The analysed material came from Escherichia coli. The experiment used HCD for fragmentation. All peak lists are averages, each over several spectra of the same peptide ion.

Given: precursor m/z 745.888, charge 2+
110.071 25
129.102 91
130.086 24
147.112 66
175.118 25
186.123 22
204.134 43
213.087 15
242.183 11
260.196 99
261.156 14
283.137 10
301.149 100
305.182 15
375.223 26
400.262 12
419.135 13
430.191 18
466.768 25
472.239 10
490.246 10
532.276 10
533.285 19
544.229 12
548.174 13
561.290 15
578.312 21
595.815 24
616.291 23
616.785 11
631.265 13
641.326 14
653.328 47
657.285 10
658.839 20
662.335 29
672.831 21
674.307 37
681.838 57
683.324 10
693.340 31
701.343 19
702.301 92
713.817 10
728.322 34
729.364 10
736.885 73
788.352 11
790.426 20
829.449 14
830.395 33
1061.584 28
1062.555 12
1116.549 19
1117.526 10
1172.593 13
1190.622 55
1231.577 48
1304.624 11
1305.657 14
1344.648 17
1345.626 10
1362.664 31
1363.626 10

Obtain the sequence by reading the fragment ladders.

In neutral form, the 2+ precursor at m/z 745.888 has a mass of 1489.761 Da.

Stepping through the y ions from the C-terminus, beginning from water plus a proton (19.018):
y1 147.112: +128.094 = K
y2 260.196: +113.084 = L/I
y3 375.223: +115.027 = D
y4 490.246: +115.023 = D
y5 561.290: +71.044 = A
y6 662.335: +101.045 = T
y7 790.426: +128.091 = K
y? 1061.584: +271.158 = an open gap
y? 1190.622: +129.038 = E
y? 1305.657: +115.035 = perhaps D
y? 1362.664: +57.007 = G
What remains between the final y ion and the whole peptide (MH+)? 128.10 = K

b series from the N-terminal end, starting value H+ (1.007):
b2 186.123: +185.116 = a gap consistent with G + K
b3 301.149: +115.026 = perhaps D
b4 430.191: +129.042 = E
b? 701.343: +271.152 = an open gap
b? 1116.549: +415.206 = an open gap
b? 1231.577: +115.028 = D
b? 1344.648: +113.071 = L/I
From the end of the b ladder to the whole peptide (MH+, less water): 128.11 = K

Combined: KG[gap 115.026]E[gap 271.152]KTADDLK. These steps give only the mass of each gap. L stands for leucine or isoleucine, which have the same mass.

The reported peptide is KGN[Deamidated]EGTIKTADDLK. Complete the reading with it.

N[Deamidated] weighs 115.027, for the gap of 115.026.
GTI weighs 271.153, for the gap of 271.152.
Whole peptide: calculated 1489.762 Da, measured 1489.761.

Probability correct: 0.99
Labelled peaks: 129.102 is y1-H2O, 130.086 is y1-NH3, 147.112 is y1, 186.123 is b2, 242.183 is y2-H2O, 260.196 is y2, 283.137 is b3-H2O, 301.149 is b3, 375.223 is y3, 430.191 is b4, 472.239 is y4-H2O, 490.246 is y4, 561.290 is y5, 595.815 is y11++, 616.291 is b12++, 616.785 is b12++ isotope, 653.328 is y12++, 662.335 is y6, 672.831 is b13++, 681.838 is y13++, 701.343 is b7, 736.885 is parent-H2O++, 790.426 is y7, 1061.584 is y10, 1116.549 is b11, 1190.622 is y11, 1231.577 is b12, 1305.657 is y12, 1344.648 is b13, 1362.664 is y13